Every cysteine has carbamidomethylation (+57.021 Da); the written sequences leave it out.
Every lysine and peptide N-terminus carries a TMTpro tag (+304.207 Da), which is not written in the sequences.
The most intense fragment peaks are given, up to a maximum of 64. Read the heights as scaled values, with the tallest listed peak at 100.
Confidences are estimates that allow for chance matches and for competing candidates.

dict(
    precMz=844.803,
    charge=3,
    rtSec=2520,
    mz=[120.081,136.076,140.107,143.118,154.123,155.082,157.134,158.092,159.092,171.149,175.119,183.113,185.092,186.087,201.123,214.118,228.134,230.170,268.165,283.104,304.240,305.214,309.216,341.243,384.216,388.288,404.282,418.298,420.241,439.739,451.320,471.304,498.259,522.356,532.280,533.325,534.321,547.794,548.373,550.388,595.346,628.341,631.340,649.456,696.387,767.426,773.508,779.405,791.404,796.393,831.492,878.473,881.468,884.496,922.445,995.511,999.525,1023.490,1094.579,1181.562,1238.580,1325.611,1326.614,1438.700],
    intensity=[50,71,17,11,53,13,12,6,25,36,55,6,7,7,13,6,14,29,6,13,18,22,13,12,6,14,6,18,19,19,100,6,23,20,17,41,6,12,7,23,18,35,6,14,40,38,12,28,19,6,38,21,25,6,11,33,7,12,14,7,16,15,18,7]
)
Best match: ASAMNVQGELSAYASVVVK
Posterior probability: 0.90
Modified residues: only the fixed ones; Molecular formula: C99[13C]14H188N24[15N]4O34S; Theoretical neutral mass: 2531.3915 Da; Matched intensity: 22%; Backbone bonds with an ion: 6 of 18; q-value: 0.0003; Precursor neutral mass: 2531.387 Da
Fragment matches:
136.076  imm. Y
305.214  cleaved tag
451.320  y1
534.321  b3
550.388  y2
649.456  y3
779.405  b5
878.473  b6

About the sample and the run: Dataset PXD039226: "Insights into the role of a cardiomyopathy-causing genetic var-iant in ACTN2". The biological material was derived from Mus musculus. Experimental condition: strain: C57BL/6J; material: embryonic heart ventricle; time: embryonic day 15.5; multiplexed genotypes: wild type and homozygous Actn2 p.Met228Thr (6 each). The enzyme used for digestion was trypsin. Data acquired on Q Exactive HF.